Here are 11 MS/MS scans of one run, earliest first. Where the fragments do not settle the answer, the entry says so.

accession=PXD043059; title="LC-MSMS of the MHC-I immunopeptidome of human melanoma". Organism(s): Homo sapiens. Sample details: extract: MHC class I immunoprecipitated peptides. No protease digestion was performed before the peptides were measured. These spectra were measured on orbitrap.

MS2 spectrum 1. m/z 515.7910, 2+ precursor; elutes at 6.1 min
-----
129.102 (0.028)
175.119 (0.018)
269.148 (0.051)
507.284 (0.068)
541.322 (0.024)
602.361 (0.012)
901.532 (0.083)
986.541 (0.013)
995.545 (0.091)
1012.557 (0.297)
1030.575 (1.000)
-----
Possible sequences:
* ETNKGLRGR [0.90]
Calculated monoisotopic mass: 1029.5679 Da
Intensity explained: 71%
Explained peaks: 175.119 (y1) | 507.284 (parent-NH3(2+)) | 541.322 (y5-NH3) | 901.532 (y8) | 1030.575 (parent)

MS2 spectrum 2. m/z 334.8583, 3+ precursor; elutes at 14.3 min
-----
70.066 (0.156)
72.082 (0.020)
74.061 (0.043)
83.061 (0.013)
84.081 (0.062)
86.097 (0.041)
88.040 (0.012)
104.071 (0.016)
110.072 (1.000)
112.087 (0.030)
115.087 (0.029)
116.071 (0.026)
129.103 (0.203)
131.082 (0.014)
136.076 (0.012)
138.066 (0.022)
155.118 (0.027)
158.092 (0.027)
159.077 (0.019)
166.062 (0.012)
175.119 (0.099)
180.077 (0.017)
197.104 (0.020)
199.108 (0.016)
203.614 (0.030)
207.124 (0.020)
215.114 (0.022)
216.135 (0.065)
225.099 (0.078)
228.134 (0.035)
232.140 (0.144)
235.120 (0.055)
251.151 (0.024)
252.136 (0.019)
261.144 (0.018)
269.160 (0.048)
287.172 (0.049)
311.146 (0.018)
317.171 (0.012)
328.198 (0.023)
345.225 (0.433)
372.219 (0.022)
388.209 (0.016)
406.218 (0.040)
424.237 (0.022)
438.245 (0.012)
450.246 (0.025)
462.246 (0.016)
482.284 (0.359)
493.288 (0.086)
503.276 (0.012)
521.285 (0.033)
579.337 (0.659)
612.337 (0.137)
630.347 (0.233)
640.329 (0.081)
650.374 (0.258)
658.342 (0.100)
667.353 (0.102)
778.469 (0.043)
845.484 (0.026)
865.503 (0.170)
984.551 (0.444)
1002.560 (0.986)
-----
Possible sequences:
* HSKAPHLGR [0.99]
Calculated monoisotopic mass: 1001.5519 Da
Intensity explained: 80%
Explained peaks: 70.066 (immonium P) | 84.081 (immonium K-NH3) | 86.097 (immonium L/I) | 110.072 (immonium H) | 112.087 (immonium R-NH3) | 158.092 (y1-NH3) | 175.119 (y1) | 197.104 (a2) | 203.614 (b4-H2O(2+)) | 207.124 (internal PH-CO) | 215.114 (y2-NH3) | 216.135 (internal SK) | 225.099 (b2) | 232.140 (y2) | 235.120 (internal PH) | 251.151 (internal HL) | 261.144 (b5(2+)) | 269.160 (internal SKA-H2O) | 287.172 (internal SKA) | 328.198 (y3-NH3) | 345.225 (y3) | 406.218 (b4-H2O) | 482.284 (y4) | 493.288 (a5) | 503.276 (b5-H2O) | 521.285 (b5) | 579.337 (y5) | 630.347 (a6) | 640.329 (b6-H2O) | 650.374 (y6) | 658.342 (b6) | 778.469 (y7) | 865.503 (y8) | 1002.560 (parent)

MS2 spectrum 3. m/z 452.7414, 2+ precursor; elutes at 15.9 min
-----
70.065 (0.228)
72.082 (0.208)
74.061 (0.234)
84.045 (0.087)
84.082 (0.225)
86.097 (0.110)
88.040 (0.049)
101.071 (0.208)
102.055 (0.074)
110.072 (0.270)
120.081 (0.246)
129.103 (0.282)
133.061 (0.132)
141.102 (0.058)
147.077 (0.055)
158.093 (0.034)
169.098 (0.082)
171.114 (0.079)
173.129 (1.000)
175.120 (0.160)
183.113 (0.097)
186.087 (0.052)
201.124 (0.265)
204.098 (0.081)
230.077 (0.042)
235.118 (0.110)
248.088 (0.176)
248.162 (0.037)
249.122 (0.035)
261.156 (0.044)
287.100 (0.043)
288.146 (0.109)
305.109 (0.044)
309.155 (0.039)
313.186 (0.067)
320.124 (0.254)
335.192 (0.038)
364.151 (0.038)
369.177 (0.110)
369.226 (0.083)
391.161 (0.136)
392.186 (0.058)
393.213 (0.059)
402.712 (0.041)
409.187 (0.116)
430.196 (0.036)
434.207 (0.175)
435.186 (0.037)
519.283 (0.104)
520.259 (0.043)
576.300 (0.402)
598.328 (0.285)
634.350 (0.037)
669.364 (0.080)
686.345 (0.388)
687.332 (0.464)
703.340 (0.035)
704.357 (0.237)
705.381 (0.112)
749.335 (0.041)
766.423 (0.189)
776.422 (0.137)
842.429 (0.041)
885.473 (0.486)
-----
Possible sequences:
* TVQGPSSTK [0.99]
Calculated monoisotopic mass: 903.4662 Da
Intensity explained: 51%
Explained peaks: 70.065 (immonium P) | 72.082 (immonium V) | 74.061 (a1) | 84.045 (immonium Q-NH3) | 84.082 (immonium K-NH3) | 101.071 (immonium Q) | 129.103 (y1-H2O) | 158.093 (internal QG-CO) | 173.129 (a2) | 183.113 (b2-H2O) | 186.087 (internal QG) | 201.124 (b2) | 248.162 (y2) | 335.192 (y3) | 369.177 (b4-NH3) | 393.213 (y8-H2O(2+)) | 519.283 (y5) | 576.300 (y6) | 686.345 (y7-H2O) | 687.332 (y7-NH3) | 704.357 (y7)

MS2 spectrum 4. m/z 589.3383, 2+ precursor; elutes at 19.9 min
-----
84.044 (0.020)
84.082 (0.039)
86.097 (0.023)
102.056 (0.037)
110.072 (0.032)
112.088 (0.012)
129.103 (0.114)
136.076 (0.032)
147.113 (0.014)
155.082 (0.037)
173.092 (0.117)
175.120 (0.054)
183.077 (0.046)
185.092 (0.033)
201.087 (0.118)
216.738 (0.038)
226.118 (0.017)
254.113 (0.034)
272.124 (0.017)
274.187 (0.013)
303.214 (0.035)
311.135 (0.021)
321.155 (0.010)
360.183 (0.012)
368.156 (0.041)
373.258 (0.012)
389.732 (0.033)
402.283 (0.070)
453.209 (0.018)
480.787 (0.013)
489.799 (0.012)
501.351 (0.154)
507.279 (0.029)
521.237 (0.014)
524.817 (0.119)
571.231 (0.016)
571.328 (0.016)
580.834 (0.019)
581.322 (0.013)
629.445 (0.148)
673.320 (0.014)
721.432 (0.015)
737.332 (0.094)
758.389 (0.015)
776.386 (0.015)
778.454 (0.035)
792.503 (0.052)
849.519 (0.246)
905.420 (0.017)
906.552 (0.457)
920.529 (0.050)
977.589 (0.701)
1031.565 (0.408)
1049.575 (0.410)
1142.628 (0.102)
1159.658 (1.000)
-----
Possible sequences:
* EAAGGYKVVRK [0.99]
Calculated monoisotopic mass: 1176.6615 Da
Intensity explained: 54%
Explained peaks: 84.044 (immonium E-H2O) | 84.082 (immonium K-NH3) | 102.056 (a1) | 112.088 (immonium R-NH3) | 129.103 (y1-H2O) | 136.076 (immonium Y) | 147.113 (y1) | 173.092 (a2) | 183.077 (b2-H2O) | 201.087 (b2) | 254.113 (b3-H2O) | 272.124 (b3) | 303.214 (y2) | 311.135 (b4-H2O) | 368.156 (b5-H2O) | 402.283 (y3) | 480.787 (y9-NH3(2+)) | 501.351 (y4) | 507.279 (b10-H2O(2+)) | 524.817 (y10(2+)) | 629.445 (y5) | 758.389 (b8-H2O) | 776.386 (b8) | 792.503 (y6) | 906.552 (y8) | 977.589 (y9) | 1031.565 (b10)

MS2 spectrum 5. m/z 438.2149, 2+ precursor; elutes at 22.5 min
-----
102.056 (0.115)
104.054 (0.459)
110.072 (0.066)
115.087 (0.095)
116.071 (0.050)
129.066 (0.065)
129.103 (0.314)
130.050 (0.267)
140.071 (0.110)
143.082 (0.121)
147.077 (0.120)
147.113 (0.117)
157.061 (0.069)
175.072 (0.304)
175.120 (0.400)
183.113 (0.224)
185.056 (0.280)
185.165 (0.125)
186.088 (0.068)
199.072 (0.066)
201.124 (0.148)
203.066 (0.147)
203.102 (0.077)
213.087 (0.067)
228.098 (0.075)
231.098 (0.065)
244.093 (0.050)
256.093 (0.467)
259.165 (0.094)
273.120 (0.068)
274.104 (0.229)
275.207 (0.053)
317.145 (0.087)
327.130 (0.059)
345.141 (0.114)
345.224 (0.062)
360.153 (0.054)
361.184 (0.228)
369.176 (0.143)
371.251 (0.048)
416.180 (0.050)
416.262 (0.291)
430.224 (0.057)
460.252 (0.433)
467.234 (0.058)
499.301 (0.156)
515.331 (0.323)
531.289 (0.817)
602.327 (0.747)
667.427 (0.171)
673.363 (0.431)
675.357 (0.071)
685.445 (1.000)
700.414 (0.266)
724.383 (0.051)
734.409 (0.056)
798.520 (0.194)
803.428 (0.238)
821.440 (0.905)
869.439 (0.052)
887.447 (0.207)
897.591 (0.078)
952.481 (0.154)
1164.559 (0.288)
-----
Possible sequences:
* DSAAAVADR [0.99]
Calculated monoisotopic mass: 874.4145 Da
Intensity explained: 38%
Explained peaks: 175.072 (a2) | 175.120 (y1) | 185.056 (b2-H2O) | 203.066 (b2) | 256.093 (b3-H2O) | 273.120 (y2-NH3) | 274.104 (b3) | 317.145 (a4) | 327.130 (b4-H2O) | 345.141 (b4) | 361.184 (y3) | 416.180 (b5) | 460.252 (y4) | 531.289 (y5) | 602.327 (y6) | 673.363 (y7)

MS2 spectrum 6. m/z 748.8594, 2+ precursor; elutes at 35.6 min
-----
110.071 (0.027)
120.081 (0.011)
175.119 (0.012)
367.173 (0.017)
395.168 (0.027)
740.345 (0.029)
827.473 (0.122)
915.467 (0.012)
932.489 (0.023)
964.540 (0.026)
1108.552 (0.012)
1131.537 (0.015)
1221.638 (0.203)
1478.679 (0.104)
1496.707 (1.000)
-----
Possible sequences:
* NSFSESSELGQRR [0.60]
Explained peaks: 120.081 (immonium F) | 175.119 (y1) | 740.345 (parent-NH3(2+)) | 915.467 (y8-NH3) | 932.489 (y8) | 1131.537 (y10-NH3) | 1496.707 (parent)

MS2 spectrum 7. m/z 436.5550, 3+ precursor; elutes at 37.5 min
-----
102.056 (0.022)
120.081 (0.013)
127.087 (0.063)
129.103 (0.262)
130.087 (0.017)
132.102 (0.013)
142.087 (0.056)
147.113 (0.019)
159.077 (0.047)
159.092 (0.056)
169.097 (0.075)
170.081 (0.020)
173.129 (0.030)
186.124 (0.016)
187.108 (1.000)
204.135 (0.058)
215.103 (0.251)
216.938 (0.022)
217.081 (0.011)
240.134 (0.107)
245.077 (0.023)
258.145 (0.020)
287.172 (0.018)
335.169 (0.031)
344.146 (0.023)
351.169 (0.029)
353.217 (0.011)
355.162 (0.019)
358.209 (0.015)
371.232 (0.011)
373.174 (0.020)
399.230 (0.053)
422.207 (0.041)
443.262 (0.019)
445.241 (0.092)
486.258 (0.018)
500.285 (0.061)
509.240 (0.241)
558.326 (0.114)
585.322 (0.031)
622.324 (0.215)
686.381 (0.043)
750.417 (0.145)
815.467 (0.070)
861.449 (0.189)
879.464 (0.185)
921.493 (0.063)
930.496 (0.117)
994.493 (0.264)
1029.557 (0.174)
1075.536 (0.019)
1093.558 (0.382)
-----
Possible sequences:
* DVVDEKISAM[Oxidation]GK [0.99]
Calculated monoisotopic mass: 1306.6439 Da
Intensity explained: 86%
Explained peaks: 102.056 (immonium E) | 129.103 (y1-H2O) | 130.087 (y1-NH3) | 147.113 (y1) | 159.077 (internal SA) | 186.124 (y2-H2O) | 187.108 (a2) | 204.135 (y2) | 215.103 (b2) | 217.081 (internal DE-CO) | 240.134 (internal EK-H2O) | 245.077 (internal DE) | 258.145 (internal EK) | 287.172 (y3-CH4SO) | 344.146 (internal VDE) | 351.169 (y3) | 353.217 (internal EKI-H2O) | 355.162 (internal DEK-H2O) | 358.209 (y4-CH4SO) | 371.232 (internal EKI) | 373.174 (internal DEK) | 422.207 (y4) | 445.241 (y5-CH4SO) | 486.258 (internal DEKI) | 509.240 (y5) | 558.326 (y6-CH4SO) | 622.324 (y6) | 750.417 (y7) | 815.467 (y8-CH4SO) | 861.449 (y8-H2O) | 879.464 (y8) | 930.496 (y9-CH4SO) | 994.493 (y9) | 1029.557 (y10-CH4SO) | 1093.558 (y10)

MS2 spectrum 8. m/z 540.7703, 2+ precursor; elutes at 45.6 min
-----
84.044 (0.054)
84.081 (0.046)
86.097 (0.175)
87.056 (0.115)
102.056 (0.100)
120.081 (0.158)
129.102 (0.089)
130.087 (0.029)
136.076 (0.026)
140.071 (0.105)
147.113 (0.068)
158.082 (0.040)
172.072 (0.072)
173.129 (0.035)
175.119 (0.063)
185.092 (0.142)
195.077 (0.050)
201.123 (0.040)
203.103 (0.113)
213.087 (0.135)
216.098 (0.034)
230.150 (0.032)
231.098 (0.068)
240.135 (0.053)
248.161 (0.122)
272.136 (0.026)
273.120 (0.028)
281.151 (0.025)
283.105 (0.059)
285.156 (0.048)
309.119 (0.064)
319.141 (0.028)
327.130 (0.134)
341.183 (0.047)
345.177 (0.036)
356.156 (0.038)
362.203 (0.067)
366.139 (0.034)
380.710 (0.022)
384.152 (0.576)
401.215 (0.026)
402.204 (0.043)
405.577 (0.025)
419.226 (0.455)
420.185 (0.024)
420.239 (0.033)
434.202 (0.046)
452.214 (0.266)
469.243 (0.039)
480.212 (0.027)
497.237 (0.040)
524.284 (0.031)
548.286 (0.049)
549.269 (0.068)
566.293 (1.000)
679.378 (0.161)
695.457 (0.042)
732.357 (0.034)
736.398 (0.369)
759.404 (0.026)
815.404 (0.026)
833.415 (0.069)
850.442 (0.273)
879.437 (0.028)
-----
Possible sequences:
* ETNGLFGNTK [0.99]
Calculated monoisotopic mass: 1079.5247 Da
Intensity explained: 76%
Explained peaks: 84.044 (immonium E-H2O) | 84.081 (immonium K-NH3) | 86.097 (immonium L/I) | 87.056 (immonium N) | 102.056 (a1) | 120.081 (immonium F) | 129.102 (y1-H2O) | 130.087 (y1-NH3) | 147.113 (y1) | 172.072 (internal NG) | 203.103 (a2) | 213.087 (b2-H2O) | 216.098 (internal TN) | 230.150 (y2-H2O) | 231.098 (b2) | 248.161 (y2) | 273.120 (internal TNG) | 285.156 (internal NGL) | 319.141 (internal FGN) | 327.130 (b3-H2O) | 345.177 (y3-NH3) | 362.203 (y3) | 384.152 (b4-H2O) | 401.215 (y4-H2O) | 419.226 (y4) | 420.185 (internal FGNT) | 497.237 (b5-H2O) | 548.286 (y5-H2O) | 549.269 (y5-NH3) | 566.293 (y5) | 679.378 (y6) | 736.398 (y7) | 833.415 (y8-NH3) | 850.442 (y8)

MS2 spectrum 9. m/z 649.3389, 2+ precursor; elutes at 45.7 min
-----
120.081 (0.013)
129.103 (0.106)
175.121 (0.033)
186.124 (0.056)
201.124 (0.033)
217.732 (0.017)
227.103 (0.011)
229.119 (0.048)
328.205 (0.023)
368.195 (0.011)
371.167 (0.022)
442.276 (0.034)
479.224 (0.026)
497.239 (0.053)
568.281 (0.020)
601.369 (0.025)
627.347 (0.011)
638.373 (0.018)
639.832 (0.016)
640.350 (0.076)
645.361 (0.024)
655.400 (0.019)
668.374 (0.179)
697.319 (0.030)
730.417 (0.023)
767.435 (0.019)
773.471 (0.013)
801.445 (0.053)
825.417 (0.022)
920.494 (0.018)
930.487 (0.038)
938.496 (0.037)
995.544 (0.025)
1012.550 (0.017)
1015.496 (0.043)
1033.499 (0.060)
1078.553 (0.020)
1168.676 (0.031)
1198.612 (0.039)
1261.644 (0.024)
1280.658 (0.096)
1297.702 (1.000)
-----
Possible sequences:
* [Gln->pyro-Glu]-QAGKEAEKLGQGV [0.90]
Calculated monoisotopic mass: 1296.6674 Da
Intensity explained: 17%
Explained peaks: 368.195 (b4) | 479.224 (b5-H2O) | 497.239 (b5) | 568.281 (b6) | 601.369 (y6) | 640.350 (parent-H2O(2+)) | 697.319 (b7) | 730.417 (y7) | 801.445 (y8) | 825.417 (b8) | 920.494 (b9-H2O) | 930.487 (y9) | 938.496 (b9)

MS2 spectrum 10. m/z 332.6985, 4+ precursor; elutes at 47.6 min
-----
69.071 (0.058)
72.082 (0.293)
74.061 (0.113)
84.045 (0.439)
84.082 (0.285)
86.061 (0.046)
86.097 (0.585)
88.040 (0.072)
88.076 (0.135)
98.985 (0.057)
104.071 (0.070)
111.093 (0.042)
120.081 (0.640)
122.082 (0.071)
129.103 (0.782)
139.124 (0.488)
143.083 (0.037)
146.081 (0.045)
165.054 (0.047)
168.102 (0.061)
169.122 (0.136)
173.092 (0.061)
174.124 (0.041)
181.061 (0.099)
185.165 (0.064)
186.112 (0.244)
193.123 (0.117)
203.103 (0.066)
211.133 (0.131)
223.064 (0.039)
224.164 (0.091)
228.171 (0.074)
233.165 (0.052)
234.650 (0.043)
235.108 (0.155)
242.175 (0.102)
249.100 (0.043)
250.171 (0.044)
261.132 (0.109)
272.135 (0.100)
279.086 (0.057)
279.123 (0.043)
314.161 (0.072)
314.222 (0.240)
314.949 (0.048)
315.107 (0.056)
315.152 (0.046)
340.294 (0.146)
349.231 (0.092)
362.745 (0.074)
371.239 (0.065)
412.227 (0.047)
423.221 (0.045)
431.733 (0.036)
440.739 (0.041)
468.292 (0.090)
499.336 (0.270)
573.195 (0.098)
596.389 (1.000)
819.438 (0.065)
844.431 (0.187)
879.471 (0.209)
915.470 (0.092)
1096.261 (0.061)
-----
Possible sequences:
* EDFIVKPPVRK [0.90]
Calculated monoisotopic mass: 1326.7660 Da
Intensity explained: 49%
Explained peaks: 72.082 (immonium V) | 74.061 (y1(2+)) | 84.045 (immonium E-H2O) | 84.082 (immonium K-NH3) | 86.097 (immonium L/I) | 88.040 (immonium D) | 120.081 (immonium F) | 129.103 (y1-H2O) | 250.171 (y4(2+)) | 362.745 (y6(2+)) | 499.336 (y4) | 596.389 (y5)

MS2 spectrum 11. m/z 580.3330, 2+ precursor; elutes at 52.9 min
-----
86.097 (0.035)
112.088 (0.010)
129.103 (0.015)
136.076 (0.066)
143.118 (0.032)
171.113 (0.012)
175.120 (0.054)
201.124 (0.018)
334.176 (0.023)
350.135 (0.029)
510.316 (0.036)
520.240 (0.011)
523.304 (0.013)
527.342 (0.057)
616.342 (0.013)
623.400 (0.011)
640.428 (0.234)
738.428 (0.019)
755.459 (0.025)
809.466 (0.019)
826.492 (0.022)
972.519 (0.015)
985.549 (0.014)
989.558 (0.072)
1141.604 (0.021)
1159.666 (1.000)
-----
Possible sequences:
* GIYADIPVRR [0.99]
Calculated monoisotopic mass: 1158.6509 Da
Intensity explained: 96%
Explained peaks: 86.097 (immonium L/I) | 112.088 (immonium R-NH3) | 136.076 (immonium Y) | 143.118 (a2) | 171.113 (b2) | 175.120 (y1) | 334.176 (b3) | 350.135 (internal YAD) | 510.316 (y4-NH3) | 520.240 (b5) | 527.342 (y4) | 623.400 (y5-NH3) | 640.428 (y5) | 738.428 (y6-NH3) | 755.459 (y6) | 809.466 (y7-NH3) | 826.492 (y7) | 972.519 (y8-NH3) | 985.549 (b9) | 989.558 (y8) | 1159.666 (parent)